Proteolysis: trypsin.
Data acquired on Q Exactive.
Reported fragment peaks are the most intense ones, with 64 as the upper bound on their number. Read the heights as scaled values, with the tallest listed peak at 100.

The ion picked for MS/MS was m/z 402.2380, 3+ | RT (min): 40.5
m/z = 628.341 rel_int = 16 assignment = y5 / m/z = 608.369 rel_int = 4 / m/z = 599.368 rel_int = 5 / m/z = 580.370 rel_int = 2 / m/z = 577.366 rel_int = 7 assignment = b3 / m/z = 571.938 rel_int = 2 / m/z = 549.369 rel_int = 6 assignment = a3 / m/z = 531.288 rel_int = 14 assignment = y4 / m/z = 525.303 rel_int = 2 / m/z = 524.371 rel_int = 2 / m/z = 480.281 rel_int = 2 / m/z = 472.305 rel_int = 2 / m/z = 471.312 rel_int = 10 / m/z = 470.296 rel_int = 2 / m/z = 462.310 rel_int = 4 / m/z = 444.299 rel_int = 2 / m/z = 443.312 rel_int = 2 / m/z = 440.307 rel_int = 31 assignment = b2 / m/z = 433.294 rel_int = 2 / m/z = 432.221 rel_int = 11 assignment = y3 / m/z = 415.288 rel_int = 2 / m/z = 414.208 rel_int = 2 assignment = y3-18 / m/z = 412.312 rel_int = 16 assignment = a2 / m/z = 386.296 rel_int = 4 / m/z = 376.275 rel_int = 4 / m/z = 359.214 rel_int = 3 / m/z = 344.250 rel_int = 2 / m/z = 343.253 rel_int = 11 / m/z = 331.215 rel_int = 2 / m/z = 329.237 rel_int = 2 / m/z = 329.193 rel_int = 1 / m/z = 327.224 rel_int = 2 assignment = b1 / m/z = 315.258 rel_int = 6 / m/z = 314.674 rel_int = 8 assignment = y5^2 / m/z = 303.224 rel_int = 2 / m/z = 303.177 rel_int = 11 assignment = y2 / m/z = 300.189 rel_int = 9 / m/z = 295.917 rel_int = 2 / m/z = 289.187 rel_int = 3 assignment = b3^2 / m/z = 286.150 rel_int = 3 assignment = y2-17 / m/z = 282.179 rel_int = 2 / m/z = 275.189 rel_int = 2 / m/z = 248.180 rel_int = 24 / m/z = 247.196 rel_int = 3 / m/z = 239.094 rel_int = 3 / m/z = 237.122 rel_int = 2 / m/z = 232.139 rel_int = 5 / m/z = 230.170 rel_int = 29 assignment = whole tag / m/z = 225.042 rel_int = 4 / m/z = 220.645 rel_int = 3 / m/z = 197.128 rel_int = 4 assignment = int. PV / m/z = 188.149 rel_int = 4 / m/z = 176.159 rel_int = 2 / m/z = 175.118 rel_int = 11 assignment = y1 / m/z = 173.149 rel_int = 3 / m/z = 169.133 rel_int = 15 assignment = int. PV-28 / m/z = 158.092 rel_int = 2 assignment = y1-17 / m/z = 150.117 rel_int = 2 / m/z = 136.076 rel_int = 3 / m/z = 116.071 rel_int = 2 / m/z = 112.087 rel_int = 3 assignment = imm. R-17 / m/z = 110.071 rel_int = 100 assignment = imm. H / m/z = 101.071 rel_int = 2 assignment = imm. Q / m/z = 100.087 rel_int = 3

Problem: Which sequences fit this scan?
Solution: [+229.1629]-PLHPVEQR
P(correct): 0.99

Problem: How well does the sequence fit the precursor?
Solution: Referenced to the computed m/z of 402.2382, the error is -0.4 ppm.

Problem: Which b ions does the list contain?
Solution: b1, b2 and b3.